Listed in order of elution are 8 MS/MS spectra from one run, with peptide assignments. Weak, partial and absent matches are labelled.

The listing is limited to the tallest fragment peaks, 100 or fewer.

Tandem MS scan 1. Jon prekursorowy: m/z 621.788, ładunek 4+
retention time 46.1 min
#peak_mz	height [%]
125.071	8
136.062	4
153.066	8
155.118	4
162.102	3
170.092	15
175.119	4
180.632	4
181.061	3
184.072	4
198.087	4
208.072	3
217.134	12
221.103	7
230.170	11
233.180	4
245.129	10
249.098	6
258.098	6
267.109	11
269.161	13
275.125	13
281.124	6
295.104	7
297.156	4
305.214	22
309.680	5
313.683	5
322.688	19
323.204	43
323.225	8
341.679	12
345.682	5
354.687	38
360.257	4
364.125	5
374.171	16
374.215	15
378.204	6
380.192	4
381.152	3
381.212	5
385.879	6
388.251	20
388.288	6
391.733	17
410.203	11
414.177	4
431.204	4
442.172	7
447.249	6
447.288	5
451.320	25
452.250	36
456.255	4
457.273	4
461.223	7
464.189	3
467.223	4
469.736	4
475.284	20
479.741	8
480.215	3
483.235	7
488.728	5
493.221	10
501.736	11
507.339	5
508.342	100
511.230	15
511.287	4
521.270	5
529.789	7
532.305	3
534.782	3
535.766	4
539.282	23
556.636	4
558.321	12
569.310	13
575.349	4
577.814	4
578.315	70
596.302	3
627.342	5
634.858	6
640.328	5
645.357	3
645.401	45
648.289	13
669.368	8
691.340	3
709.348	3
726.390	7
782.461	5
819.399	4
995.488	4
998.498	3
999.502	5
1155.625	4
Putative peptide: [TMTpro]-M[Oxidation]STS[Phospho]QNS[Phospho]IPFEHHGK[TMTpro]
Match confidence: very likely
Chemical formula: C88[13C]14H162N24[15N]4O37P2S; Calculated mass: 2483.1203 Da; Protein match: Isoform 2 of Casein kinase I isoform delta (Csnk1d, Q9DC28-2); Measured neutral mass: 2483.123 Da; Residues whose order the peaks leave open: S4-S7
Annotation:
508.342  y2
578.315  y7 2+
645.401  y3
323.204  y3 2+
452.250  b1
451.320  y1
539.282  b2
305.214  cleaved tag
475.284  b2-CH4SO
391.733  y4 2+
374.171  int PFE
511.230  int PFEH
275.125  int HH
648.289  int PFEHH
569.310  y7-H2O 2+
217.134  int PF-CO
267.109  int EH
245.129  int PF
669.368  y9-H3PO4 2+
726.390  y10-H3PO4 2+
529.789  y6 2+
385.879  y7 3+
447.249  y5-H2O 2+
634.858  y8 2+
249.098  int EH-H2O
782.461  y4
521.270  b2-H2O
640.328  b3
511.287  a2
1155.625  y7
414.177  int FEH
456.255  y5 2+
709.348  b4-H3PO4

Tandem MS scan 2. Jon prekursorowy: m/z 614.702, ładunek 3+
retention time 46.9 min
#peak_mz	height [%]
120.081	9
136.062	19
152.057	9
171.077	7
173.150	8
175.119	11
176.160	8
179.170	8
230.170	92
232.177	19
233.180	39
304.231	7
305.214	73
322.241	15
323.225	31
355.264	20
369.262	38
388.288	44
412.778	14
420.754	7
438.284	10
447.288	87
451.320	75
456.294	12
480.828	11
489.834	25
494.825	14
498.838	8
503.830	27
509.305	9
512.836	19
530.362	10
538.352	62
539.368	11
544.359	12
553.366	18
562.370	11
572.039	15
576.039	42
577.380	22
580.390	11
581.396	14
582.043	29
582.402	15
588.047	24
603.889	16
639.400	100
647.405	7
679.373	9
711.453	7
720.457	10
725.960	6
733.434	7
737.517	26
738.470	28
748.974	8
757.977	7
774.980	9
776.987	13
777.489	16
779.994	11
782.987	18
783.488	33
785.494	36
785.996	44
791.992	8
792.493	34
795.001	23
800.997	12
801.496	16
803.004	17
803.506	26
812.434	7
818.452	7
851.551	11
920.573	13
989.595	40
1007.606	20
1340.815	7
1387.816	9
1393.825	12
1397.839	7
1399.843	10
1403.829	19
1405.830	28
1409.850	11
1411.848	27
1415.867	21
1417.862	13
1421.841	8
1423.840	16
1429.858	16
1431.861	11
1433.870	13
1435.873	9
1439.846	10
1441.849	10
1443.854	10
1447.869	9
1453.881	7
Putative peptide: [TMTpro]-K[TMTpro]SS[Phospho]LVTSK[TMTpro]
Match confidence: near certain
Chemical formula: C60[13C]21H144N13[15N]6O25P; Calculated mass: 1841.0845 Da; Protein match: Alpha-endosulfine (Ensa, P60840); Measured neutral mass: 1841.084 Da; Residues whose order the peaks leave open: none
Annotation:
639.400  y3
447.288  b3-H3PO4 2+
451.320  y1
305.214  cleaved tag
538.352  y2
369.262  b1 2+
582.043  precursor-H3PO4 3+
738.470  y4
503.830  b4-H3PO4 2+
737.517  b1
1007.606  y7-H3PO4
553.366  b5-H3PO4 2+
603.889  b6-H3PO4 2+
412.778  b2 2+
920.573  y6-H3PO4
851.551  y5
720.457  y4-H2O
647.405  b7-H3PO4 2+

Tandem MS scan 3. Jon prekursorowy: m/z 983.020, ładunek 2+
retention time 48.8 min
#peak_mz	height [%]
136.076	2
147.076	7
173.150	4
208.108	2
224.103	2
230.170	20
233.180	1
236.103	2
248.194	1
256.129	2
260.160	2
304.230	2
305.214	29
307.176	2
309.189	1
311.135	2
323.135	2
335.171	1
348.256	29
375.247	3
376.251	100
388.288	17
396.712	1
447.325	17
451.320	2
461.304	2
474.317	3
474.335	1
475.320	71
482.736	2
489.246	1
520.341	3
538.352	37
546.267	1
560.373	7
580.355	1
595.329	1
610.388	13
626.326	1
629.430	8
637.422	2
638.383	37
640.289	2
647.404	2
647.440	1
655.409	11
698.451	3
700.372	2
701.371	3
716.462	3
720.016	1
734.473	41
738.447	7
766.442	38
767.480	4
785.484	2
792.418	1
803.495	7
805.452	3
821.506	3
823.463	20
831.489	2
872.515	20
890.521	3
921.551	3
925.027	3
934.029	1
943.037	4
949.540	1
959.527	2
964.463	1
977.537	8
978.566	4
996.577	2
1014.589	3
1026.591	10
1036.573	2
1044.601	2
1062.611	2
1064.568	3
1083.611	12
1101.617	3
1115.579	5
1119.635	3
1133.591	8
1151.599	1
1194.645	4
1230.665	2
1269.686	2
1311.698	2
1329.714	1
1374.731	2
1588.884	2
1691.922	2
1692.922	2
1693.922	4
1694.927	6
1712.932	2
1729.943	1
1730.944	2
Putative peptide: [TMTpro]-AVYQGPGSS[Phospho]PVK[TMTpro]S
Match confidence: very likely
Chemical formula: C72[13C]14H140N17[15N]4O28P; Calculated mass: 1964.0265 Da; Protein match: Catechol O-methyltransferase (Comt, O88587); Measured neutral mass: 1964.025 Da; Residues whose order the peaks leave open: P6-G7, K12-S13
Annotation:
376.251  b1
475.320  b2
734.473  y4
766.442  b4
638.383  b3
538.352  y2
305.214  cleaved tag
348.256  a1
823.463  b5
447.325  a2
610.388  a3
977.537  b7
1133.591  b9-H3PO4
629.430  int PVK[TMTpro]
803.495  y5-H3PO4
738.447  a4
716.462  y4-H2O
1101.617  y9-H3PO4
1064.568  b8
890.521  y6-H3PO4
520.341  y2-H2O
805.452  b5-H2O
136.076  Imm-Y
637.422  y3
1036.573  a8
1044.601  y8-H3PO4
959.527  b7-H2O
949.540  a7
934.029  precursor-H3PO4 2+
1329.714  b11-H3PO4

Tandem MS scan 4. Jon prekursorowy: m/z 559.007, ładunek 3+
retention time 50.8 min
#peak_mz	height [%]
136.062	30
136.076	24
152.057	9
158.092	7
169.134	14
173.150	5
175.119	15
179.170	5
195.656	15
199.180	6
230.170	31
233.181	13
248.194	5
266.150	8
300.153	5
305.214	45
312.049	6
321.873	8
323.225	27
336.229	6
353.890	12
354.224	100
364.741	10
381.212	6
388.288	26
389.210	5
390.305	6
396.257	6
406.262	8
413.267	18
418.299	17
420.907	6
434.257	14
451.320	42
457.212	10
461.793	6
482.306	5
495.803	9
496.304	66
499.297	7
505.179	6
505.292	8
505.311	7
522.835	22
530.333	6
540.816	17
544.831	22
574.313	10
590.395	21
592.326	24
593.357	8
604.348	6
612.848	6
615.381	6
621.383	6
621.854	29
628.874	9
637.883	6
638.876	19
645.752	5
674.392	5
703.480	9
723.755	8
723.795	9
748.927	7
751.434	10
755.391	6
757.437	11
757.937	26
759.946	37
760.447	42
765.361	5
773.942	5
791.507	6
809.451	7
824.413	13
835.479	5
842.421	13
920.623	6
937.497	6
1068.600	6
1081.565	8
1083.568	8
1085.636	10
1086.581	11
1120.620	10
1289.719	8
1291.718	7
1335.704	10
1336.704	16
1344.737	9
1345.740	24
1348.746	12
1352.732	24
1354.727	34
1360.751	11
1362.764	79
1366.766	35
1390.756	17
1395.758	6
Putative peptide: [TMTpro]-EASYSLIRK[TMTpro]
Match confidence: very likely
Chemical formula: C63[13C]14H129N15[15N]4O21; Calculated mass: 1673.9962 Da; Protein match: Heterochromatin protein 1-binding protein 3 (Hp1bp3, Q3TEA8); Measured neutral mass: 1673.999 Da; Residues whose order the peaks leave open: L6-R8
Annotation:
305.214  cleaved tag
451.320  y1
136.076  Imm-Y
592.326  b3
590.395  y2-NH3
434.257  b1
842.421  b5
824.413  b5-H2O
574.313  b3-H2O
703.480  y3-NH3
505.292  b2
406.262  a1
937.497  b6-H2O
755.391  b4
920.623  y5
612.848  b8 2+
621.383  y8 2+

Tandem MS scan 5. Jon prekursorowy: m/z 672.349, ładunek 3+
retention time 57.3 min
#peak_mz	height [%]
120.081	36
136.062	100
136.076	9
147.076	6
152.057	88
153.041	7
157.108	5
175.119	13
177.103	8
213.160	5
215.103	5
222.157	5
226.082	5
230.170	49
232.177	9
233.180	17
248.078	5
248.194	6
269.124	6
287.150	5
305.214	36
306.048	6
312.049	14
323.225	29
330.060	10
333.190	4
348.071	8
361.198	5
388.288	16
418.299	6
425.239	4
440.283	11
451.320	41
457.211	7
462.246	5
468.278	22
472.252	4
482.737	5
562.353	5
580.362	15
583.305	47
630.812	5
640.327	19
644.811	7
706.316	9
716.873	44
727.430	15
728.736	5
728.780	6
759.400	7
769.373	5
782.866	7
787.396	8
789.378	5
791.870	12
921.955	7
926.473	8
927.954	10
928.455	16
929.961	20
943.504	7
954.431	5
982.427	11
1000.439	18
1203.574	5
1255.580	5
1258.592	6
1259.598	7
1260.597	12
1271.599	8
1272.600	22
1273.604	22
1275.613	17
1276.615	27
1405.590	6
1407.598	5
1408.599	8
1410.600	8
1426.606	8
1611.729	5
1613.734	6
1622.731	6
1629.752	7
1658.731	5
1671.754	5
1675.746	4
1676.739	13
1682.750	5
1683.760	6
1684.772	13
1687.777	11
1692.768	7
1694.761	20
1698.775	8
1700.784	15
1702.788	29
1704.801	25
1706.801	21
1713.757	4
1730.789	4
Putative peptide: [TMTpro]-YDGFRESEFEK[TMTpro]
Match confidence: near certain
Chemical formula: C79[13C]14H137N17[15N]4O28; Calculated mass: 2014.0293 Da; Protein match: FACT complex subunit SSRP1 (Ssrp1, Q08943); Measured neutral mass: 2014.025 Da; Residues whose order the peaks leave open: E6-E8
Annotation:
583.305  b2
716.873  y9 2+
451.320  y1
120.081  Imm-F
305.214  cleaved tag
468.278  b1
640.327  b3
580.362  y2
727.430  y3
440.283  a1
136.076  Imm-Y
787.396  b4
926.473  b5-NH3
782.866  b10 2+
644.811  b8 2+
759.400  a4
943.504  b5
361.198  int GFR
562.353  y2-H2O
472.252  b5 2+

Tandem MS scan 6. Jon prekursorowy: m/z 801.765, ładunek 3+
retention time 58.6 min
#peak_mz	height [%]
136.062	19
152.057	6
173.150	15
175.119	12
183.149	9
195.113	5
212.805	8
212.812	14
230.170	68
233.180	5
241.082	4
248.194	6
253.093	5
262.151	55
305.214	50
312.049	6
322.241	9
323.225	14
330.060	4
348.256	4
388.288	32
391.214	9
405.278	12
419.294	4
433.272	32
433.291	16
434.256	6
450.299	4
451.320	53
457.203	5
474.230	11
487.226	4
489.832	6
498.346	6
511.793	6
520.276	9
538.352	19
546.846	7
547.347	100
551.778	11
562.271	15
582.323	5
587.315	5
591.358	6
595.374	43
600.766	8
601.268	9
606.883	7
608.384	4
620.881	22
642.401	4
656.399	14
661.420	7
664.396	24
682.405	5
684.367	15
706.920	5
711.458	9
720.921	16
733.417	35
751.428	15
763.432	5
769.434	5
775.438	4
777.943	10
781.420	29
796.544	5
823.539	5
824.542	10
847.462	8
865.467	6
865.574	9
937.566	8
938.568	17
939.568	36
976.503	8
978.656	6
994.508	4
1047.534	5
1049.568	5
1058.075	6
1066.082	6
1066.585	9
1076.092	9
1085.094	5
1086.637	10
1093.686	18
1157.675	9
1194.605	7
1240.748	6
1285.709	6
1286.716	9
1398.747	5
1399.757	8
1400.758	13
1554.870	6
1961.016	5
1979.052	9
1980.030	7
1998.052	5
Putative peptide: [TMTpro]-QK[TMTpro]LDFAENS[Phospho]SGSK[TMTpro]
Match confidence: likely
Could also be: [TMTpro]-QK[TMTpro]LDFAENSS[Phospho]GSK[TMTpro] [long shot]
Protein match: Proliferation marker protein Ki-67 (Mki67, E9PVX6); Measured neutral mass: 2402.273 Da
Annotation for the first candidate:
547.347  b4 2+
451.320  y1
305.214  cleaved tag
595.374  y3
433.272  b1
664.396  y4-H2O
620.881  b5 2+
538.352  y2
1093.686  b4
720.921  b7 2+
433.291  b2 2+
751.428  y5-H3PO4
656.399  b6 2+
405.278  a1
777.943  b8 2+
865.574  b2
661.420  int K[TMTpro]LD
978.656  b3
1240.748  b5
489.832  b3 2+
865.467  y6-H3PO4
1554.870  b8
769.434  b8-NH3 2+
682.405  y4
994.508  y7-H3PO4

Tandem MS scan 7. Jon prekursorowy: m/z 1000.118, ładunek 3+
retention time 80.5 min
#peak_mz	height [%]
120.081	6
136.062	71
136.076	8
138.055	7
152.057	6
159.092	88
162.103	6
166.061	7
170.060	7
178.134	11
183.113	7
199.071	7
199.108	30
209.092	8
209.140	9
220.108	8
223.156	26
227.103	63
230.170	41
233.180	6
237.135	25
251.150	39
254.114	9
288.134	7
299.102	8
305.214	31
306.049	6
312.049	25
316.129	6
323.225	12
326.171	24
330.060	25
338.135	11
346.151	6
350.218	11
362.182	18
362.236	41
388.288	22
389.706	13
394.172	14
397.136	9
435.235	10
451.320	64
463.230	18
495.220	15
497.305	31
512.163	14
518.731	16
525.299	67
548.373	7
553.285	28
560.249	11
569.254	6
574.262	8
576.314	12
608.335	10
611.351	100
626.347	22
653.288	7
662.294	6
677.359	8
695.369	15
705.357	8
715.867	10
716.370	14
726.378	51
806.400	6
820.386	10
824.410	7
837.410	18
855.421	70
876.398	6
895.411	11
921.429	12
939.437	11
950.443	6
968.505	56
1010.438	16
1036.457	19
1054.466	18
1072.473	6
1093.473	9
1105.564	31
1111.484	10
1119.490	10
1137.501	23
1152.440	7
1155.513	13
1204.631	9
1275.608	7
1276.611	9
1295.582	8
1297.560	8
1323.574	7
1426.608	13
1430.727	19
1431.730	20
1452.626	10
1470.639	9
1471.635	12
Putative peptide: [TMTpro]-GYTS[Phospho]EDDTWEPEVHLEDC[Carbamidomethyl]K[TMTpro]
Match confidence: near certain
Chemical formula: C114[13C]14H191N26[15N]4O48PS; Calculated mass: 2997.3236 Da; Protein match: M-phase phosphoprotein 8 (Mphosph8, Q3TYA6); Measured neutral mass: 2997.332 Da; Residues whose order the peaks leave open: S4-D7, T8-E10, P11-E12
Annotation:
611.351  y2
159.092  Imm-W
855.421  y4
525.299  b2
451.320  y1
227.103  int EP
968.505  y5
726.378  y3
362.236  b1
251.150  int HL
497.305  a2
305.214  cleaved tag
1105.564  y6
199.108  int EP-CO
553.285  y6 2+
223.156  int HL-CO
237.135  int VH
326.171  int PEV
626.347  b3
1431.730  y9 13C
1430.727  y9
837.410  y4-H2O
463.230  int PEVH
1054.466  b7-H3PO4
695.369  b4-H3PO4
495.220  int HLED
716.370  y9 2+ 13C
1155.513  b8-H3PO4
1471.635  b10-H3PO4 13C
576.314  int PEVHL
350.218  int VHL
939.437  b6-H3PO4
608.335  b3-H2O
715.867  y9 2+
1204.631  y7
1470.639  b10-H3PO4
209.140  int VH-CO
705.357  int PEVHLE
209.092  int EP-H2O
136.076  Imm-Y
1152.440  b7
288.134  int TW
824.410  b5-H3PO4
316.129  int WE

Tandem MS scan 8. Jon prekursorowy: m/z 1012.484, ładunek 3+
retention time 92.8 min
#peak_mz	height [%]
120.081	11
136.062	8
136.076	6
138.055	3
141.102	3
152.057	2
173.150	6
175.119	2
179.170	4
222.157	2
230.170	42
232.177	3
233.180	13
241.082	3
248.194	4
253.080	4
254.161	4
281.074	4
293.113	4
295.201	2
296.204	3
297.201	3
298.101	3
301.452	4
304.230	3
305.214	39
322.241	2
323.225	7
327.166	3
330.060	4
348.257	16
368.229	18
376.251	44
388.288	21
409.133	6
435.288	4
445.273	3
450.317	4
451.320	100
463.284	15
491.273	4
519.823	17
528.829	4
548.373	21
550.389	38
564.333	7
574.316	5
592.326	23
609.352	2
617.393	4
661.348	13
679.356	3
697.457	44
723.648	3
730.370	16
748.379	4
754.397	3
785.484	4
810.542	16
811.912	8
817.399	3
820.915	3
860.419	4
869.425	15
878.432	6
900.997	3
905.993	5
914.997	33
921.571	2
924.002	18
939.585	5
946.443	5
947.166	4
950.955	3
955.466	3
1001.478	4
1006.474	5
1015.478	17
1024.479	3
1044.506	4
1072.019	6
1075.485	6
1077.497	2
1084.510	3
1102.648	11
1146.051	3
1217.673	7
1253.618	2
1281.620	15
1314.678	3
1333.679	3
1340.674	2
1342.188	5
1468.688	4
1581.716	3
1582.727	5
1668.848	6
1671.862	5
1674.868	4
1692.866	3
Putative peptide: [TMTpro]-ASESS[Phospho]S[Phospho]EEK[TMTpro]DDYEIFVK[TMTpro]
Match confidence: very likely
Could also be: [TMTpro]-ASES[Phospho]SS[Phospho]EEK[TMTpro]DDYEIFVK[TMTpro] [long shot]
Chemical formula: C108[13C]21H204N22[15N]6O50P2; Calculated mass: 3034.4283 Da; Protein match: Protein SON (Son, Q9QX47); Measured neutral mass: 3034.430 Da; Residues whose order the peaks leave open: S5-D10
Annotation for the first candidate:
451.320  y1
376.251  b1
697.457  y3
305.214  cleaved tag
550.389  y2
592.326  b3
348.257  a1
810.542  y4
463.284  b2
1281.620  y16-H3PO4 2+
661.348  b4-H2O
1102.648  y6
120.081  Imm-F
1217.673  y7
564.333  a3
136.076  Imm-Y
939.585  y5
1006.474  precursor-H2O 3+
574.316  b3-H2O
293.113  int YE
435.288  a2
748.379  b5-H3PO4
679.356  b4
445.273  b2-H2O
921.571  y5-H2O

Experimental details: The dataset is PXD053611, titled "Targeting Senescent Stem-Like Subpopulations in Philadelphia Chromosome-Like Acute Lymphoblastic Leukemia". Material from Mus musculus was analysed. Sample conditions: run type: fraction series; material: leukemia cells from xenograft; health: CRLF2-rearranged Ph-like B-cell acute lymphoblastic leukemia; treatment: ruxolitinib in vivo; extract: TiO2 phosphopeptide enrichment; mixed channels: ruxolitinib 0, 3, 7, 28, 56 days in two xenograft models; fraction: 2. The digest was prepared with trypsin. Which instrument and fragmentation? Q Exactive HF and HCD.